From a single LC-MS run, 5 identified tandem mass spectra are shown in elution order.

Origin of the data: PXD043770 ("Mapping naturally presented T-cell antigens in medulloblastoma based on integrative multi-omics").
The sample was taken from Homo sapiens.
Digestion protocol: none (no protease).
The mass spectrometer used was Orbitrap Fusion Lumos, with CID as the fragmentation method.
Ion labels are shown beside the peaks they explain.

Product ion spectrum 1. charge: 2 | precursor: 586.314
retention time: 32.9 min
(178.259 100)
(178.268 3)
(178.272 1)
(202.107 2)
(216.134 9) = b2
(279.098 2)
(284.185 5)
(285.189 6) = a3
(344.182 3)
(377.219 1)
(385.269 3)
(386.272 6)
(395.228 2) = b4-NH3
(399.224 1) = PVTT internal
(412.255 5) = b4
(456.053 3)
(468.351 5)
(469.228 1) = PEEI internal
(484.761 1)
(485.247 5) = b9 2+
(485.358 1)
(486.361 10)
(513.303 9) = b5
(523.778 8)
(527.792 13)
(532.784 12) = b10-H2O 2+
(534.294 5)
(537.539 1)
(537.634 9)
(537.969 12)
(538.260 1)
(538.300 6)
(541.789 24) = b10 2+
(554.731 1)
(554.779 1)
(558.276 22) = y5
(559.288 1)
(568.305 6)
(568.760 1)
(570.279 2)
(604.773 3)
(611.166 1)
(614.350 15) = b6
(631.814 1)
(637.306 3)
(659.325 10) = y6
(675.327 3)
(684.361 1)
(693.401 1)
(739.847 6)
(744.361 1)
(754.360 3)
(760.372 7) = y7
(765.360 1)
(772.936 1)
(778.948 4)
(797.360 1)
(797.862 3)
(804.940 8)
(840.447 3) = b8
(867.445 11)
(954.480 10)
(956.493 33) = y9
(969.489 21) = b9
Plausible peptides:
* SKPVTTPEEIA, almost certain
Calculated monoisotopic mass: 1170.6132 Da | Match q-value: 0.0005

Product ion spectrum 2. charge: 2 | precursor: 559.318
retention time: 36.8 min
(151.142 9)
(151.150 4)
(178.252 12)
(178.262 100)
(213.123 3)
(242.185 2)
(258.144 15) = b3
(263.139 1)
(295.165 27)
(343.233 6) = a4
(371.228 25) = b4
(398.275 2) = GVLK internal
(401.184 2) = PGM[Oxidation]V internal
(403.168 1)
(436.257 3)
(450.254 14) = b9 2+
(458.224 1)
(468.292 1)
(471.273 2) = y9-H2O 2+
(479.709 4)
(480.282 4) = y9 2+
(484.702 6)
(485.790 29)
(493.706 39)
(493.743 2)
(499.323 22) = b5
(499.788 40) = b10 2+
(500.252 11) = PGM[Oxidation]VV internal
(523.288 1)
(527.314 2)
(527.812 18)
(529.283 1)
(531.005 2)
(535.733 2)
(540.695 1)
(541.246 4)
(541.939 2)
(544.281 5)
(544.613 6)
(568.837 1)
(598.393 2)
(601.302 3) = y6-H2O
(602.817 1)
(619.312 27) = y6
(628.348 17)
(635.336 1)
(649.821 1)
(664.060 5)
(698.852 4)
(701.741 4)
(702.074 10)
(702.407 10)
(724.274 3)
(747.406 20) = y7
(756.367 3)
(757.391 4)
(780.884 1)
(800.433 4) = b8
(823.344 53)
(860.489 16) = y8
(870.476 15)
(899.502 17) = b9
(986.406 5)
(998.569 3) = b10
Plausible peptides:
* TGVLKPGM[Oxidation]VVT, almost certain
Calculated monoisotopic mass: 1116.6213 Da | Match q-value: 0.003

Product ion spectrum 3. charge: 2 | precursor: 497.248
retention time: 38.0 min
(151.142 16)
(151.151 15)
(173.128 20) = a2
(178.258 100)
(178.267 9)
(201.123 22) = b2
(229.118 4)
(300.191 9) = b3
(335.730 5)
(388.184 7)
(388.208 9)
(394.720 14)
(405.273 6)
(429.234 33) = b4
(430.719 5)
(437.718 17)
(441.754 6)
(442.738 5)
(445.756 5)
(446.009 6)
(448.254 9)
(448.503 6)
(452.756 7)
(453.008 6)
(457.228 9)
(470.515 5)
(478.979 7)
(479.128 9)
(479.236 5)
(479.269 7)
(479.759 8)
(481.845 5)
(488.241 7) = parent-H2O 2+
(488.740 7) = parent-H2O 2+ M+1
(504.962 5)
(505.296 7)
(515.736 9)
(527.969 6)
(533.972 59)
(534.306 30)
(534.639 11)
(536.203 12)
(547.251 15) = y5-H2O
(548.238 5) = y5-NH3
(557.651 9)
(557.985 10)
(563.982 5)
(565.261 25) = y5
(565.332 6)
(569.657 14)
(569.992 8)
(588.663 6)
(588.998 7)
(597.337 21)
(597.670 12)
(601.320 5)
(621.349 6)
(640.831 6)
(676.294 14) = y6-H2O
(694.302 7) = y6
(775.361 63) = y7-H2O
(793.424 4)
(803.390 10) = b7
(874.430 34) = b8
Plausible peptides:
* TVVEPYNAT, almost certain
Calculated monoisotopic mass: 992.4815 Da | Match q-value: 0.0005

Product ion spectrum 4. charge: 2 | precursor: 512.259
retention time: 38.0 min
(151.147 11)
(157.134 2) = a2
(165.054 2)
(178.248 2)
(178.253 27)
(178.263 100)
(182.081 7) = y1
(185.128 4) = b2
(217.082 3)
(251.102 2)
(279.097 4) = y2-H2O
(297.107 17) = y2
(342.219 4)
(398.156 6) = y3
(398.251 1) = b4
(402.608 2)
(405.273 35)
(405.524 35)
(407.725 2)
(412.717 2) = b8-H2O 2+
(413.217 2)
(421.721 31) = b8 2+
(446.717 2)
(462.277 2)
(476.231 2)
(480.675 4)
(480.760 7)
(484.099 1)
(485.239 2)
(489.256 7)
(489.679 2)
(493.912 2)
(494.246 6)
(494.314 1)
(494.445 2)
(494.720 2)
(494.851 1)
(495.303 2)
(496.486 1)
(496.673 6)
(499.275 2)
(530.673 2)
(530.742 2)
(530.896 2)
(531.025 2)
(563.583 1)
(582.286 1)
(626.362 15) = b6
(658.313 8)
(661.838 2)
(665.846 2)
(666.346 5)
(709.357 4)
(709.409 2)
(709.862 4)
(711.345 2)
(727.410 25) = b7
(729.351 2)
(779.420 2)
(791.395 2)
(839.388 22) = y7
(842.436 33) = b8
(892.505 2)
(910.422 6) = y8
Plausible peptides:
* LAGRDLTDY, almost certain
Calculated monoisotopic mass: 1022.5033 Da | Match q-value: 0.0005

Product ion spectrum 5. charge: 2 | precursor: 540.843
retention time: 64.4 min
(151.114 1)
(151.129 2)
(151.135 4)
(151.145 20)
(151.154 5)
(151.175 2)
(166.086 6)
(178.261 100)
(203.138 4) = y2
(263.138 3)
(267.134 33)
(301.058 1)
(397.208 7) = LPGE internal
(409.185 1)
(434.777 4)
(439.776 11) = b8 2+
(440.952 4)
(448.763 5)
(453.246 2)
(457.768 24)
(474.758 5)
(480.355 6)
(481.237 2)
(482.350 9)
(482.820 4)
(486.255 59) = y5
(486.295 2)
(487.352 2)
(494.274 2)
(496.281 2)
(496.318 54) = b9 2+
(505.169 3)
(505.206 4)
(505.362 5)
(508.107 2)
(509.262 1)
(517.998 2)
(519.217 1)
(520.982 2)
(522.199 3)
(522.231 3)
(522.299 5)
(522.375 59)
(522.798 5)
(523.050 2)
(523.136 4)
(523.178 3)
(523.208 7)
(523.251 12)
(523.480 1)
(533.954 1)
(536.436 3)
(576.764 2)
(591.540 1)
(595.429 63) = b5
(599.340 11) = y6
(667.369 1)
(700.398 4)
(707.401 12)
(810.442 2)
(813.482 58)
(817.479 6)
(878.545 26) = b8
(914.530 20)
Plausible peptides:
* VRLLLPGELA, highly likely
Calculated monoisotopic mass: 1079.6703 Da | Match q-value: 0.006